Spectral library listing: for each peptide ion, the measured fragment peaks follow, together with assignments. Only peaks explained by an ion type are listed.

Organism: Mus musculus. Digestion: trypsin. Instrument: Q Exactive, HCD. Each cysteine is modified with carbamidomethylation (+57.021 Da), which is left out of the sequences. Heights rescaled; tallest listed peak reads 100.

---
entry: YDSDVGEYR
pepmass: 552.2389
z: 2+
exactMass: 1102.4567
mz: [136.076, 158.093, 175.119, 203.067, 251.103, 279.098, 300.084, 318.094, 321.156, 338.183, 348.117, 366.130, 463.148, 467.228, 481.158, 524.248, 623.317, 738.342, 825.376, 922.389, 940.401]
I: [100, 2, 7, 4, 24, 20, 1, 1, 4, 20, 1, 3, 4, 1, 5, 31, 32, 8, 40, 4, 20]
ann: ["imm. Y", "y1-17", "y1", "int DS", "a2", "b2", "int DSD-18", "int DSD", "y2-17", "y2", "b3-18", "b3", "b4-18", "y3", "b4", "y4", "y5", "y6", "y7", "y8-18", "y8"]
Estimated probability: 0.99

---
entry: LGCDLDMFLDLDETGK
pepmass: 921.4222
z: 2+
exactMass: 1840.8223
mz: [129.102, 133.043, 147.113, 204.136, 331.146, 403.148, 446.170, 549.250, 662.330, 777.364, 890.440, 1037.516, 1168.556, 1283.582, 1396.670]
I: [30, 30, 28, 20, 22, 22, 43, 28, 28, 71, 89, 39, 41, 100, 37]
ann: ["y1-18", "imm. C(cam)", "y1", "y2", "b3", "int DETG", "b4", "y5", "y6", "y7", "y8", "y9", "y10", "y11", "y12"]
Estimated probability: 0.99

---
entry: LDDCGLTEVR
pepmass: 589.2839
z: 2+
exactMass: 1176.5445
mz: [84.045, 86.097, 88.040, 133.043, 175.120, 201.124, 229.118, 274.188, 403.230, 504.279, 617.369, 674.390, 834.410, 949.443, 1064.475]
I: [12, 100, 14, 14, 23, 14, 5, 11, 4, 7, 4, 23, 5, 14, 13]
ann: ["imm. E-18", "imm. L/I", "imm. D", "imm. C(cam)", "y1", "a2", "b2", "y2", "y3", "y4", "y5", "y6", "y7", "y8", "y9"]
Estimated probability: 0.99